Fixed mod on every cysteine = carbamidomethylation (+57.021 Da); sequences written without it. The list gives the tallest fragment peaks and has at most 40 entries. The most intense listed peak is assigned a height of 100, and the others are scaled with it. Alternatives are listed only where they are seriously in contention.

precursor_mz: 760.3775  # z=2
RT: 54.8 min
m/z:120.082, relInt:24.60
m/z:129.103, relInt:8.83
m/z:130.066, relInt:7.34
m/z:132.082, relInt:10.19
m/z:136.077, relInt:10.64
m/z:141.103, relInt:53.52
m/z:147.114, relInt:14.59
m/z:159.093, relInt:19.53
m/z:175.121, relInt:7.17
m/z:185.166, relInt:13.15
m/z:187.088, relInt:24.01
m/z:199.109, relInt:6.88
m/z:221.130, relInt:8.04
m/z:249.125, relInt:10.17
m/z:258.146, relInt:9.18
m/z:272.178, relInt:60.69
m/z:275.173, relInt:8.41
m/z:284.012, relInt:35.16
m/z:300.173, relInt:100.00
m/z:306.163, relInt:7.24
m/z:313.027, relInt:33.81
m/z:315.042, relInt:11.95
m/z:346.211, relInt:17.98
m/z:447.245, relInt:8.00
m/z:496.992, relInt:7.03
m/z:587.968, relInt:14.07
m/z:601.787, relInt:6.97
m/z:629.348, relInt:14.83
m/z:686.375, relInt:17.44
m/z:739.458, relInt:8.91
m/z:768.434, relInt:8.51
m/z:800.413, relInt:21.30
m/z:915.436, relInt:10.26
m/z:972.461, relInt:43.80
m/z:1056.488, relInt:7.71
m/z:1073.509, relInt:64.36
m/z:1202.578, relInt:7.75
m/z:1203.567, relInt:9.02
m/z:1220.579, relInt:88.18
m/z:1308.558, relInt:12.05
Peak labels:
147.11	y1
275.17	y2
346.21	y3
629.35	y5
800.41	y7
915.44	y8
972.46	y9
1073.51	y10
1220.58	y11
300.17	b2
447.25	b3
129.10	y1-H2O
258.15	y2-NH3
1056.49	y10-NH3
1202.58	y11-H2O
601.79	y11-H2O(2+)
272.18	a2
221.13	FT-CO internal
249.13	FT internal
120.08	immonium F
159.09	immonium W
Hits:
#1 LWFTGDNGPWAQK, 0.99
Modifications: none
Calculated mass: 1518.7256 Da
Precursor mass error: +9.8 ppm
Explained intensity: 65%
Protein: Arylsulfatase G (ARSG, Q96EG1)
Position in protein: 297-309
Species: Homo sapiens
Neutral mass: 1518.740 Da
Order taken from the database: L1-W2, N7-G8, P9-W10

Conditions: The sample material stems from Homo sapiens. Acquired with HCD fragmentation.